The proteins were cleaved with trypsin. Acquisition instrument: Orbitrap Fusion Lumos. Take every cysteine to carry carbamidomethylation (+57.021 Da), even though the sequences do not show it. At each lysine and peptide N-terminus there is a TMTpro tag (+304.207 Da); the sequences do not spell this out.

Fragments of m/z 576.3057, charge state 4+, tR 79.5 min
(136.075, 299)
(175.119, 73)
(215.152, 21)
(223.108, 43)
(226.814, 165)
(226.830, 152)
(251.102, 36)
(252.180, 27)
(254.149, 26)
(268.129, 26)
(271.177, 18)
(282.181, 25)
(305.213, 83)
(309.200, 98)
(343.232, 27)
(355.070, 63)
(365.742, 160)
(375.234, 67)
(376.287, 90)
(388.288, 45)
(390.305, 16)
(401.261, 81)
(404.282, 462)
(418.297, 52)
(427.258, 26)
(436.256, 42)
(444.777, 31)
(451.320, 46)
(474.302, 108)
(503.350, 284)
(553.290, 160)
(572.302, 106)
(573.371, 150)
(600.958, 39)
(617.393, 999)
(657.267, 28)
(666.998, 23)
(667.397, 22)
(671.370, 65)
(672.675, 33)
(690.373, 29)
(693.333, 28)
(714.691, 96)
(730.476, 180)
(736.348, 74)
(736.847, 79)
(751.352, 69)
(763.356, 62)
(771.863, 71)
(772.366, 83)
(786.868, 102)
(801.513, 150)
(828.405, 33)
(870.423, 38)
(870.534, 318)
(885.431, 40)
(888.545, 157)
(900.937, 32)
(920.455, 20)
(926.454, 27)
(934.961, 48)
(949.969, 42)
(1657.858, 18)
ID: VVNIASYQVSPNDVVSIR and a calcium ion in place of two protons (+37.947 Da), position not fixed by the fragments (prob. 0.90)
Precursor neutral mass: 2301.194 Da
Fragment assignments:
b(3): 617.393
b(1): 404.282
b(6)-H2O: 870.534
Y immonium: 136.075
b(2): 503.350
b(4): 730.476
b(6): 888.545
y(5): 573.371
b(5): 801.513
y(4): 474.302
y(14)(2+): 786.868
a(1): 376.287
whole tag: 305.213
y(1): 175.119
y(13)(2+): 751.352
y(3): 375.234
internal SY-CO: 223.108
y(17)(2+): 949.969
internal SY: 251.102
y(2)-NH3: 271.177